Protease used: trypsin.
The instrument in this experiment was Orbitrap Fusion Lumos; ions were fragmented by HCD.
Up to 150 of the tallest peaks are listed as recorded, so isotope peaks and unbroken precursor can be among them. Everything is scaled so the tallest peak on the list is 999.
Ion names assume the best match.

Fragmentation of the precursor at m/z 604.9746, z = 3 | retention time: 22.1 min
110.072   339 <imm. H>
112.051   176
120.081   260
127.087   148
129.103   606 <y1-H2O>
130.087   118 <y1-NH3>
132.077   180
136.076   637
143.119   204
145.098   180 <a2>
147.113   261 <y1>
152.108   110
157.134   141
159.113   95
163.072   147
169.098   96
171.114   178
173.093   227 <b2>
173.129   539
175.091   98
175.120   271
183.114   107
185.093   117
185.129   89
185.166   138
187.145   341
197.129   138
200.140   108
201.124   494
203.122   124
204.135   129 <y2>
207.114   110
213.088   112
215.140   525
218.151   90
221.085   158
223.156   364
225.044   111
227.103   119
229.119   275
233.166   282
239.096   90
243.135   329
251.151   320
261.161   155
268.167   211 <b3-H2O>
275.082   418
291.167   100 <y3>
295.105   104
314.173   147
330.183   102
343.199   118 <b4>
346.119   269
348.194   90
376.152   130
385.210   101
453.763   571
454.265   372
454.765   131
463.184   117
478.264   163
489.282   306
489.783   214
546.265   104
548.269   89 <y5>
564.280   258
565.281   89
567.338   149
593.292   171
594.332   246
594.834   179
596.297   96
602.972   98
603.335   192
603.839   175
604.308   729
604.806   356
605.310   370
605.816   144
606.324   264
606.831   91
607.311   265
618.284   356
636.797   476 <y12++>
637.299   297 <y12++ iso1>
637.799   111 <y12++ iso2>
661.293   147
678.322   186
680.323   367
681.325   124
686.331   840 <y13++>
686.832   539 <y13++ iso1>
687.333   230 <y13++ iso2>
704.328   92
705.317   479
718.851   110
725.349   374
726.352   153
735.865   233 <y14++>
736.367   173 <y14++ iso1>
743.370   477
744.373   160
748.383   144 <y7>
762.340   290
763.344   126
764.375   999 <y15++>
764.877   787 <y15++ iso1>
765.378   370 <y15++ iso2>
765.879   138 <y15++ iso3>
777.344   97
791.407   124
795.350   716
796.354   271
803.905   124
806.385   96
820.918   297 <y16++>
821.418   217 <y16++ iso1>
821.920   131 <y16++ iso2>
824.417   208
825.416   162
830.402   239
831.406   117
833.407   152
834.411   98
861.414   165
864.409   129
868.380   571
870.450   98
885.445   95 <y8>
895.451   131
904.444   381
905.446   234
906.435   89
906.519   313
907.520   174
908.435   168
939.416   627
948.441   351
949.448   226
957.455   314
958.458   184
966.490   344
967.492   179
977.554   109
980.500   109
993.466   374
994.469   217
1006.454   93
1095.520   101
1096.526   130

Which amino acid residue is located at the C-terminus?
Lysine, i.e. K.

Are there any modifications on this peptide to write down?
No.

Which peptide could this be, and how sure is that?
* ATIGVVGNSEHSLEQSGK	99%